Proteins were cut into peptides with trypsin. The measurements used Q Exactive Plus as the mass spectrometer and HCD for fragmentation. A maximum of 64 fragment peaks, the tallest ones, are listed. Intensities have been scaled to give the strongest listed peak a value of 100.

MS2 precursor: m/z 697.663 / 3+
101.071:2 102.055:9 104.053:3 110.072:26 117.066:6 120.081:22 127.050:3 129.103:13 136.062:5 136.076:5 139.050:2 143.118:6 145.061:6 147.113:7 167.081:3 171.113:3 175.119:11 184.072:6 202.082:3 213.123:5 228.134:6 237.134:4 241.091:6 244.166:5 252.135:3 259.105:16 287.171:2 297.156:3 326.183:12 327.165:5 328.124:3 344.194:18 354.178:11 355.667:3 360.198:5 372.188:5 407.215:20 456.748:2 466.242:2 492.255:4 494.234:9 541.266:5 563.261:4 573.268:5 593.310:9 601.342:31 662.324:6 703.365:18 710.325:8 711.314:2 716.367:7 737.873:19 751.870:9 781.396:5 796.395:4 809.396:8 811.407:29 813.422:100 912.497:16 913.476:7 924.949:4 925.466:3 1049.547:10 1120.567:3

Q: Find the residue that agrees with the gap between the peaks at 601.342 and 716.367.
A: It works out to 115.025, which fits aspartate (D) (residue mass 115.027).

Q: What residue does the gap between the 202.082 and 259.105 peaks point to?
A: Spacing 57.023 -> glycine (G), residue mass 57.021.

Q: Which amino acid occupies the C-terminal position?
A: R, that is, arginine.

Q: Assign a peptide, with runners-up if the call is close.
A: GSGGLFS[+79.9663]PSTAHVPDGALGQR
Assignment confidence: confident, 98%

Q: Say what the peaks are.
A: 101.071 (immonium Q), 110.072 (immonium H), 117.066 (a2), 120.081 (immonium F), 127.050 (b2-18), 143.118 (internal GL-28), 145.061 (b2), 171.113 (internal GL), 175.119 (y1), 184.072 (b3-18), 202.082 (b3), 228.134 (internal GGL), 237.134 (internal HV), 241.091 (b4-18), 259.105 (b4), 344.194 (a5), 354.178 (b5-18), 360.198 (y3), 372.188 (b5), 407.215 (y8^2), 456.748 (y9^2), 494.234 (internal PSTAH), 601.342 (y6), 703.365 (y14^2), 716.367 (y7), 737.873 (y15-98^2), 796.395 (y8-17), 811.407 (y16-98^2), 813.422 (y8), 912.497 (y9), 1049.547 (y10)

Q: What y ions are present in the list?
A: y1, y3, y6, y7, y8, y9, y10 and y14.

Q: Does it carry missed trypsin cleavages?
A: The peptide contains none.

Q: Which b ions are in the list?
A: b2, b3, b4 and b5.

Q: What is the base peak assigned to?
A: Peak at m/z 813.422, assigned y8: the last 8 residues (PDGALGQR), charge 1+.